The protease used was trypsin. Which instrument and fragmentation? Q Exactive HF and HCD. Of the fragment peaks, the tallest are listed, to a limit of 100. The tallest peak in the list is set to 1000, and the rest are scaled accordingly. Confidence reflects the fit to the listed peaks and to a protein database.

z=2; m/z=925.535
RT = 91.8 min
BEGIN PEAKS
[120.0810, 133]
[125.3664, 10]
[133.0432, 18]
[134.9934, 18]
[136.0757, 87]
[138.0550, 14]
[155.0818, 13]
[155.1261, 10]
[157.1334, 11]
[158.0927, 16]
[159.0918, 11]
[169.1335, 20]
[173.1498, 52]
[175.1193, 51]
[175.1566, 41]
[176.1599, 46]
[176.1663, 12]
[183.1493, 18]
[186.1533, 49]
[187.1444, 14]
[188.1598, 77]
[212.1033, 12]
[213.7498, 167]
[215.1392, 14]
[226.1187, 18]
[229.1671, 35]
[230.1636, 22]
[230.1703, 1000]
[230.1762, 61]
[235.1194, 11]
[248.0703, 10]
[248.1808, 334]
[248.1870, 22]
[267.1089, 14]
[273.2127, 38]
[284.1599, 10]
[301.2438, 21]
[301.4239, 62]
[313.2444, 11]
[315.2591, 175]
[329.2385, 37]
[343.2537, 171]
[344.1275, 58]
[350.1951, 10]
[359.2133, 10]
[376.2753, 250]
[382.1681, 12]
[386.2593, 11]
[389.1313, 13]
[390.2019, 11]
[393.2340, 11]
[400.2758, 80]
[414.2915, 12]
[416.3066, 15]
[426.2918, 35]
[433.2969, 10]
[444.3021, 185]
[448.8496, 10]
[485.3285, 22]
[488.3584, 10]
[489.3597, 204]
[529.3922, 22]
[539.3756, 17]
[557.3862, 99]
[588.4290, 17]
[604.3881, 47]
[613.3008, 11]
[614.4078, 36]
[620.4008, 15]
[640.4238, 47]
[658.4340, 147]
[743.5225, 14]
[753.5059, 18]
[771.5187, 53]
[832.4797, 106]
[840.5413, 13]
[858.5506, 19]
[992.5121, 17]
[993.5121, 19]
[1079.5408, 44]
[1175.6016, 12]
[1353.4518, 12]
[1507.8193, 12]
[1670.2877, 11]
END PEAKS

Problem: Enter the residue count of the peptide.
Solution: Length: 12 residues.

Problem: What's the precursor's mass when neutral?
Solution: 1849.055 Da = 2 × (m/z − 1.00728).

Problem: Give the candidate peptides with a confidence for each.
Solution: (+229.16)-LTLTLSC(+57.02)PMDLK(+229.16)
Estimated confidence: 99%

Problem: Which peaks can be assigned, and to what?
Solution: 230.1703 is intact tag, 376.2753 is y(1), 489.3597 is y(2), 444.3021 is b(2), 315.2591 is a(1), 343.2537 is b(1), 658.4340 is b(4), 832.4797 is y(5), 557.3862 is b(3), 344.1275 is internal PMD, 771.5187 is b(5), 604.3881 is y(3), 640.4238 is b(4)-H2O, 1079.5408 is y(7), 426.2918 is b(2)-H2O, 529.3922 is a(3), 858.5506 is b(6), 993.5121 is y(6) 13C, 753.5059 is b(5)-H2O, 133.0432 is immonium C(cam), 992.5121 is y(6), 539.3756 is b(3)-H2O, 416.3066 is a(2), 743.5225 is a(5), 840.5413 is b(6)-H2O, 389.1313 is internal C(+57.02)PM, 1507.8193 is y(11), 1175.6016 is y(8)-NH3

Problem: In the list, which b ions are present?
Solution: b1, b2, b3, b4, b5 and b6.

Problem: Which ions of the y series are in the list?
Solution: y1, y2, y3, y5, y6, y7 and y11.